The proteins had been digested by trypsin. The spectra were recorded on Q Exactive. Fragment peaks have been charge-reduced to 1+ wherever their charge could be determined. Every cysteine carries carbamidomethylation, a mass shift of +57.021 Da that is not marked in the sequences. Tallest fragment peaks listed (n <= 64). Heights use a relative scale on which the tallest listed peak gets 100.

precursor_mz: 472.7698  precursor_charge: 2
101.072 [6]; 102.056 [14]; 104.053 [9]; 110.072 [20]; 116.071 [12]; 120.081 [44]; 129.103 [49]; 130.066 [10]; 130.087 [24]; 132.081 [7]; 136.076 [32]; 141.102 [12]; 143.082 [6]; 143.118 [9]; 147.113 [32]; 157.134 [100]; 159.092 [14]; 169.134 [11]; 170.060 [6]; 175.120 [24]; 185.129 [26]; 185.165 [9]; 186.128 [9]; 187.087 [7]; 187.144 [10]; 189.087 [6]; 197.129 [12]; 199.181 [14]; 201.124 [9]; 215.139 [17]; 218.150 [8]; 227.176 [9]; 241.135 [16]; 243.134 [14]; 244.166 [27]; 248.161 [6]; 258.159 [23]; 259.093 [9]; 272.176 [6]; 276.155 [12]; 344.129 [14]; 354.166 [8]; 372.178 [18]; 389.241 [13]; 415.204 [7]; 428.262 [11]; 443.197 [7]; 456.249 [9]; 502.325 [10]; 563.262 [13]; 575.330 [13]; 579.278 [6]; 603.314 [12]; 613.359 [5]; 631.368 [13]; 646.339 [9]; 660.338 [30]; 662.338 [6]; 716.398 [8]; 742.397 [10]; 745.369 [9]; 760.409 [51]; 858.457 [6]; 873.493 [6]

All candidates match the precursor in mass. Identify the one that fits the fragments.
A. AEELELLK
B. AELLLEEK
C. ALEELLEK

ALEELLEK, option C.

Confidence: firm
Fragment matches:
157.134	a2
760.409	y6
129.103	y1-H2O
147.113	y1
185.129	b2
130.087	y1-NH3
372.178	internal-LEE
102.056	imm E
389.241	y3
631.368	y5
276.155	y2
742.397	y6-H2O
502.325	y4
354.166	internal-LEE-H2O
873.493	y7
613.359	y5-H2O